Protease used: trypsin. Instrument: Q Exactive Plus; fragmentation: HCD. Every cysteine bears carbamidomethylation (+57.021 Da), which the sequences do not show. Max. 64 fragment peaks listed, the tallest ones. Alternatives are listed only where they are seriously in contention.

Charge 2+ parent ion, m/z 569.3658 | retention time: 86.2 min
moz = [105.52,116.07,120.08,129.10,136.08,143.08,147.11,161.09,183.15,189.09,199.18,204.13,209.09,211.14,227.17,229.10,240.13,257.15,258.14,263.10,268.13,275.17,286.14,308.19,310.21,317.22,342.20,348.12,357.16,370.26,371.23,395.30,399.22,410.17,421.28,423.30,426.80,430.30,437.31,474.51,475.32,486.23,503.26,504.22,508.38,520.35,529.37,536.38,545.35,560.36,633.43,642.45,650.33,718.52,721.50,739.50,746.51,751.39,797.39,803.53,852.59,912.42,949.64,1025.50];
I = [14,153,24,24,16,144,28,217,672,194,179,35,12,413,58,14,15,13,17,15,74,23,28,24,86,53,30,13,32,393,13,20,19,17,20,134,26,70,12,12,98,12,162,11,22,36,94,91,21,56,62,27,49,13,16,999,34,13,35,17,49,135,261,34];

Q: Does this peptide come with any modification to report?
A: No.

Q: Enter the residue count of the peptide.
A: 11 amino acid residues.

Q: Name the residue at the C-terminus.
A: K (lysine).

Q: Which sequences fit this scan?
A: STPLPIVLLGK
Est. probability: 0.99

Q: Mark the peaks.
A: 129.10 (y1-H2O); 147.11 (y1); 161.09 (a2); 183.15 (PL-CO internal); 189.09 (b2); 204.13 (y2); 211.14 (PL internal); 258.14 (a3); 268.13 (b3-H2O); 286.14 (b3); 308.19 (PLP internal); 310.21 (PIV internal); 317.22 (y3); 370.26 (y7^2+); 371.23 (a4); 399.22 (b4); 421.28 (PLPI internal); 423.30 (LPIV internal); 426.80 (y8^2+); 430.30 (y4); 475.32 (y9^2+); 520.35 (PLPIV internal); 529.37 (y5); 536.38 (PIVLL internal); 560.36 (precursor-H2O^2+); 633.43 (PLPIVL internal); 642.45 (y6); 739.50 (y7); 852.59 (y8); 949.64 (y9)
Likely also present: LLDFFPMQK/2 at m/z 569.80, with 227.17 (b2); 275.17 (y2); 342.20 (b3); 503.26 (y4); 650.33 (y5); 797.39 (y6); 912.42 (y7); 1025.50 (y8)